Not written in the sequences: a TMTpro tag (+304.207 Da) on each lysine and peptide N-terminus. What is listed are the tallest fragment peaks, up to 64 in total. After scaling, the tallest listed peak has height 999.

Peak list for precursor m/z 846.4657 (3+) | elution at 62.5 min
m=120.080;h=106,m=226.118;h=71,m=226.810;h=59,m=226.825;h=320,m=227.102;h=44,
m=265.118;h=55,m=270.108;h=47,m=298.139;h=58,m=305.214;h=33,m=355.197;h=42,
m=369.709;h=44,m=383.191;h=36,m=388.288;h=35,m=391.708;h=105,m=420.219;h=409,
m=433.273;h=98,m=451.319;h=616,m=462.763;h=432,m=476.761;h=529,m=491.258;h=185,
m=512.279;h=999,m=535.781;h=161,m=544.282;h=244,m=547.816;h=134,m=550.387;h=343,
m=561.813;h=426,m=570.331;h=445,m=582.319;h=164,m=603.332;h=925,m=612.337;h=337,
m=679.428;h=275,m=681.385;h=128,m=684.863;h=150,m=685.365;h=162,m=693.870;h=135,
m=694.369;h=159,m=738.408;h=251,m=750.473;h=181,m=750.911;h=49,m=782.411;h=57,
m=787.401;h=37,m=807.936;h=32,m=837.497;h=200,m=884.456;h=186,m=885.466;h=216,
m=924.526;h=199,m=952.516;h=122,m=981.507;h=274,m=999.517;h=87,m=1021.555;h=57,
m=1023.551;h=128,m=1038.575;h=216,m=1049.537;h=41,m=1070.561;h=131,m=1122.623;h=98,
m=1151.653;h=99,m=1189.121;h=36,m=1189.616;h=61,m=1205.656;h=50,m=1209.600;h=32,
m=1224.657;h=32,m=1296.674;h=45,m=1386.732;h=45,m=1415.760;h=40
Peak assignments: 451.319 is y1 +K; 550.387 is y2 +V; 679.428 is y3 +E; 750.473 is y4 +A; 837.497 is y5 +S; 924.526 is y6 +S; 1038.575 is y7 +N; 1151.653 is y8 +I; 1415.760 is y10 +TY; 433.273 is b1 +Q; 570.331 is b2 +H; 782.411 is b4 +PD; 391.708 is b4^2; 420.219 is b5^2 +G; 952.516 is b6 +I; 476.761 is b6^2; 1023.551 is b7 +A; 512.279 is b7^2; 1122.623 is b8 +V; 561.813 is b8^2; 612.337 is b9^2 +T; 1386.732 is b10 +Y; 693.870 is b10^2; 1021.555 is y7-NH3; 383.191 is b4-NH3^2; 1205.656 is b9-H2O; 603.332 is b9-H2O^2; 684.863 is b10-H2O^2; 885.466 is b14-H2O^2; 265.118 is TY internal; 270.108 is PDG internal; 305.214 is tag ion; 685.365 is b10-H2O^2 M+1; 694.369 is b10^2 M+1
Rank 1: QHPDGIAVTYINSSAEVK
Confidence: very strong, 99%
Monoisotopic mass: 2536.3782 Da; Share of listed intensity explained: 69%; Cleavages seen: 16 of 17

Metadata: The specimen is from Bdellovibrio bacteriovorus HD100. Peptides were generated by digestion with trypsin. The experiment used Orbitrap Fusion Lumos as its mass spectrometer.